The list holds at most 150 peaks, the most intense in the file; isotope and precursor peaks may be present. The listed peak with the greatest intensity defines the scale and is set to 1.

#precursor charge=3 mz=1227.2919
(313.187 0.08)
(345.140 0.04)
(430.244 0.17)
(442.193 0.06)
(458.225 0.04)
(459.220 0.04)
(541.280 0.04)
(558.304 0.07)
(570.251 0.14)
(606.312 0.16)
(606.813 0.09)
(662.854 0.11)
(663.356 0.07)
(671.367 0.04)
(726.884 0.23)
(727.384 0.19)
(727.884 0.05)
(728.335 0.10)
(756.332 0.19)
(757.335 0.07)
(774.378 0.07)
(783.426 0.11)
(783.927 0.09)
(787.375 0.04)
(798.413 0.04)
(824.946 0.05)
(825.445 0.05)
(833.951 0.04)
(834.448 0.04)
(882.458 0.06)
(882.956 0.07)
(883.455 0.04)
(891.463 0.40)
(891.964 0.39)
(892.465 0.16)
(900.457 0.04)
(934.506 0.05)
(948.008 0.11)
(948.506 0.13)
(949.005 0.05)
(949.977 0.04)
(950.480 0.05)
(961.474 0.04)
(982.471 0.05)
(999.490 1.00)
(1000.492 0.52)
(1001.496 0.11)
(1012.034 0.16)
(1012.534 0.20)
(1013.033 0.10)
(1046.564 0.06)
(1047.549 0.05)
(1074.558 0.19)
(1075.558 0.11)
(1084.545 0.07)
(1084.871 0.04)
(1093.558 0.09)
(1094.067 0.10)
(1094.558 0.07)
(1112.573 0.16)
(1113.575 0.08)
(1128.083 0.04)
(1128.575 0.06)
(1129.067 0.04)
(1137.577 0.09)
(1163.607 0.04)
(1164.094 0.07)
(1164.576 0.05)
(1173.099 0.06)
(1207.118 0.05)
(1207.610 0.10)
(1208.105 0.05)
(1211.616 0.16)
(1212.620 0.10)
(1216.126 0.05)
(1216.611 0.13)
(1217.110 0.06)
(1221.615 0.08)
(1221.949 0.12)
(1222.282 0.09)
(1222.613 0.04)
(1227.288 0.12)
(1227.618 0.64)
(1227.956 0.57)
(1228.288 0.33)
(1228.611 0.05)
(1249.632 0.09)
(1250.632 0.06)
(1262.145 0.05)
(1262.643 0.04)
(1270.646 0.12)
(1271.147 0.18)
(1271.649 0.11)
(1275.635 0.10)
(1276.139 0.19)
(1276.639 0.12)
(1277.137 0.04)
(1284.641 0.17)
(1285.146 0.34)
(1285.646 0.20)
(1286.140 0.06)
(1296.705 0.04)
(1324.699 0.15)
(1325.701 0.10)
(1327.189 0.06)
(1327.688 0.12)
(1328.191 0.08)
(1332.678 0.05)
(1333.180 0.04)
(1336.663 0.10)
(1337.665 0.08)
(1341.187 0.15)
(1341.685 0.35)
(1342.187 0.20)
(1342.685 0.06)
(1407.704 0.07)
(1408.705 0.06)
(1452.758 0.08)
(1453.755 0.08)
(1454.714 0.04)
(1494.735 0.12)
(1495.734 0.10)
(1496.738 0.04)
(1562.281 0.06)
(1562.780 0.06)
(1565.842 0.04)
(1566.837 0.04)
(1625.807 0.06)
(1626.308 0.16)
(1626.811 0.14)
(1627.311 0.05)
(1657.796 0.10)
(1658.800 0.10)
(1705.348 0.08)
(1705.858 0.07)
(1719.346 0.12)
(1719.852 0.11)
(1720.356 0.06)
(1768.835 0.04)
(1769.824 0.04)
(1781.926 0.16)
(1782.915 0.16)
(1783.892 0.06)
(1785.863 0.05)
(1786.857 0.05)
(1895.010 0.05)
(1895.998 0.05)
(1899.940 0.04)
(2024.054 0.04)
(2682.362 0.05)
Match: LQAVDDRYIHLQLTDIQYSASHIPQSEQWPK
Conf.: 99%
Competing matches: none found
Precursor error: +2.9 ppm
Explained intensity: 75%
Taxon: Caenorhabditis elegans
Precursor neutral mass: 3678.854 Da
Labelled peaks: 430.244 y3, 558.304 y4, 774.378 y6, 999.490 y8, 1112.573 y9, 1249.632 y10, 1336.663 y11, 1407.704 y12, 1494.735 y13, 1657.796 y14, 1785.863 y15, 949.977 y16++, 1783.892 y30++, 313.187 b3, 798.413 b7, 961.474 b8, 1074.558 b9, 1211.616 b10, 606.312 b10++, 1324.699 b11, 662.854 b11++, 1452.758 b12, 726.884 b12++, 1565.842 b13, 783.426 b13++, 833.951 b14++, 1781.926 b15, 891.463 b15++, 1895.010 b16, 948.008 b16++, 1012.034 b17++, 1093.558 b18++, 1216.126 b21++, 1284.641 b22++, 1341.187 b23++, 1453.755 b25++, 1625.807 b28++, 541.280 y4-NH3, 982.471 y8-NH3, 1768.835 y15-NH3, 824.946 b14-H2O++, 882.458 b15-H2O++, 1128.083 b19-H2O++, 1164.094 b20-NH3++, 1207.118 b21-H2O++, 1207.610 b21-NH3++, 1275.635 b22-H2O++, 1276.139 b22-NH3++, 1332.678 b23-NH3++, 1046.564 a9, 1296.705 a11, 1221.615 precursor-NH3+++, 1227.288 precursor+++, 345.140 int QSE, 442.193 int PQSE, 458.225 int QLTD, 570.251 int PQSEQ, 756.332 int PQSEQW, 606.813 b10++ isotope, 663.356 b11++ isotope, 727.384 b12++ isotope, 727.884 b12++ 2nd isotope, 757.335 int PQSEQW isotope, 783.927 b13++ isotope, 825.445 b14-H2O++ isotope, 834.448 b14++ isotope, 882.956 b15-H2O++ isotope, 883.455 b15-H2O++ 2nd isotope, 891.964 b15++ isotope, 892.465 b15++ 2nd isotope, 948.506 b16++ isotope, 949.005 b16++ 2nd isotope, 950.480 y16++ isotope, 1000.492 y8 isotope, 1001.496 y8 2nd isotope, 1012.534 b17++ isotope, 1013.033 b17++ 2nd isotope, 1075.558 b9 isotope, 1094.067 b18++ isotope, 1113.575 y9 isotope, 1128.575 b19-H2O++ isotope, 1208.105 b21-NH3++ isotope, 1212.620 b10 isotope, 1221.949 precursor-NH3+++ isotope, 1222.282 precursor-NH3+++ 2nd isotope, 1222.613 precursor-NH3+++ 3rd isotope, 1250.632 y10 isotope, 1276.639 b22-NH3++ isotope, 1277.137 b22-NH3++ 2nd isotope, 1285.146 b22++ isotope, 1285.646 b22++ 2nd isotope, 1286.140 b22++ 3rd isotope, 1325.701 b11 isotope, 1333.180 b23-NH3++ isotope, 1337.665 y11 isotope, 1341.685 b23++ isotope, 1342.187 b23++ 2nd isotope, 1342.685 b23++ 3rd isotope, 1408.705 y12 isotope, 1495.734 y13 isotope, 1496.738 y13 2nd isotope, 1566.837 b13 isotope, 1626.308 b28++ isotope, 1626.811 b28++ 2nd isotope, 1627.311 b28++ 3rd isotope, 1658.800 y14 isotope, 1769.824 y15-NH3 isotope, 1782.915 b15 isotope, 1786.857 y15 isotope, 1895.998 b16 isotope

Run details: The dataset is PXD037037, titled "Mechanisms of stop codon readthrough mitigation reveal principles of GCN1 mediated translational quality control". Species listed for the study: Caenorhabditis elegans and Homo sapiens. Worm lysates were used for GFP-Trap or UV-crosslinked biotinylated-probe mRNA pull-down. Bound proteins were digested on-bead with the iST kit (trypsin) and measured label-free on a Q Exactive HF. Protein digestion was performed with trypsin. The mass spectrometer used was Q Exactive HF, with HCD as the fragmentation method.